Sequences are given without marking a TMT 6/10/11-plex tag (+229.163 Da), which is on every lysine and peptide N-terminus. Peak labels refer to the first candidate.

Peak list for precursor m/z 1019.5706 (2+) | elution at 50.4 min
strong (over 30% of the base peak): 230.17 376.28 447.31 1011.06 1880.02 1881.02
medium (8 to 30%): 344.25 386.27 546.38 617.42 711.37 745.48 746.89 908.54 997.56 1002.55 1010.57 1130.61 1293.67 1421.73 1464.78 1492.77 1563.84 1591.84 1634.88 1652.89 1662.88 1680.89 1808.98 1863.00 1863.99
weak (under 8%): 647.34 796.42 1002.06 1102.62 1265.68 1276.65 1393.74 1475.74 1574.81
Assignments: [(376.28, "y1 +K"), (447.31, "y2 +A"), (546.38, "y3 +V"), (617.42, "y4 +A"), (745.48, "y5 +Q"), (908.54, "y6 +Y"), (1652.89, "y14"), (386.27, "b1 +R"), (1130.61, "b9"), (1293.67, "b10 +Y"), (647.34, "b10++"), (1421.73, "b11 +Q"), (711.37, "b11++"), (1492.77, "b12 +A"), (746.89, "b12++"), (1591.84, "b13 +V"), (796.42, "b13++"), (1662.88, "b14 +A"), (1634.88, "y14-H2O"), (1276.65, "b10-NH3"), (1475.74, "b12-NH3"), (1574.81, "b13-NH3"), (1102.62, "a9"), (1265.68, "a10"), (1393.74, "a11"), (1464.78, "a12"), (1563.84, "a13"), (1010.57, "p-H2O++"), (1011.06, "p-NH3++"), (230.17, "tag ion")]
Proposed sequence: RGSNATNSLYQAVAK
ID confidence: secure
Elemental formula: C82[13C]8H150N24[15N]2O27
Calculated mass: 2037.1373 Da
Error: -5.2 ppm
Matched intensity: 70%
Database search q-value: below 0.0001
Measured neutral mass: 2037.127 Da
Stretches of unproven order: G2-L9

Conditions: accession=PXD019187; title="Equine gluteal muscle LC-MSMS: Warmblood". The sample was taken from Equus caballus. Experimental condition: strain: Warmblood; material: gluteus medius muscle; mixed groups: myofibrillar myopathy and control horses in one TMT10 set; extract: RIPA buffer protein extract, tryptic peptides. Digestion protease: trypsin. The measurements were made on Q Exactive HF.